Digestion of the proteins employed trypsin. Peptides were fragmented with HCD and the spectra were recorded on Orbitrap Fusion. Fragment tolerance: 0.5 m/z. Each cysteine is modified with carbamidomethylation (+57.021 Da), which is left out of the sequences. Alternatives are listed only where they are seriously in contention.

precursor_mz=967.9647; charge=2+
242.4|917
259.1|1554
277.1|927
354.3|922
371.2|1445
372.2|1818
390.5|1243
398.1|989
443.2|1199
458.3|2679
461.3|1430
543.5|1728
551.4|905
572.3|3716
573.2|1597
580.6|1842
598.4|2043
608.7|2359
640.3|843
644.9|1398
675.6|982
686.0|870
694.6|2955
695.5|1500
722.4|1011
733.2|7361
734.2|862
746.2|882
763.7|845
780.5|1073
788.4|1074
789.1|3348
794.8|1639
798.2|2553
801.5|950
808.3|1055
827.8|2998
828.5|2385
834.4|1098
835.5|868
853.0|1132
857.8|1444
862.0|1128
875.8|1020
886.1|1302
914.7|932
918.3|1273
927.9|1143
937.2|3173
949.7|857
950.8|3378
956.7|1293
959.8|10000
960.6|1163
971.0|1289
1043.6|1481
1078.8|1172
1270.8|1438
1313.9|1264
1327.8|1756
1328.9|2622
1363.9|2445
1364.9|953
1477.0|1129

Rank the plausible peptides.
1. VLEEHGGGIELNDNPEGR: high, 99%

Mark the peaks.
458.3	y4
572.3	y5
573.2	y5 isotope
608.7	b5
694.6	a7
722.4	b7
733.2	y14(2+)
801.5	y7
914.7	y8
1043.6	y9
1270.8	y12
1327.8	y13
1363.9	b13
1364.9	b13 isotope